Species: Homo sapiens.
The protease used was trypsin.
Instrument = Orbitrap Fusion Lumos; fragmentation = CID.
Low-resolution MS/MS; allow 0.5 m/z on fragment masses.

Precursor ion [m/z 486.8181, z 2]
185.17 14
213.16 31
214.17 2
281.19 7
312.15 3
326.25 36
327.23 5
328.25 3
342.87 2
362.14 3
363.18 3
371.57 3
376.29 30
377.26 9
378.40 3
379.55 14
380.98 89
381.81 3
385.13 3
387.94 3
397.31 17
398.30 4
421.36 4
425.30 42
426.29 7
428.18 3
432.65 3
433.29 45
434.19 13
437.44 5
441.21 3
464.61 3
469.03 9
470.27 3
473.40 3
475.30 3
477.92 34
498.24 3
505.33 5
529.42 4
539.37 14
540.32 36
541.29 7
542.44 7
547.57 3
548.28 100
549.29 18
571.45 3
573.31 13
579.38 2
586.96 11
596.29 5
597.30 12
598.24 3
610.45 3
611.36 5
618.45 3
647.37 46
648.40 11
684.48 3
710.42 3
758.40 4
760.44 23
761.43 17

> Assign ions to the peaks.
y_1 = 376.29, y_2 = 433.29, y_3 = 548.28, y_4 = 647.37, y_5 = 760.44, y_5 2+ = 380.98, b_2 = 213.16, b_3 = 326.25, b_4 = 425.30, b_5 = 540.32, b_6 = 597.30, b_6-H2O = 579.38, a_2 = 185.17, a_4 = 397.31, precursor-H2O 2+ = 477.92, y_1 isotope = 377.26, b_4 isotope = 426.29, y_2 isotope = 434.19, b_5 isotope = 541.29, y_3 isotope = 549.29, b_6 isotope = 598.24, y_4 isotope = 648.40

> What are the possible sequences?
VLLVDGK[TMT6plex]
Confidence: 99%

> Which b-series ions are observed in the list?
b2, b3, b4, b5 and b6.

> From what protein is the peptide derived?
Pregnancy zone protein (PZP, P20742), residues 365 to 371 (other genes whose proteins hold it: 1).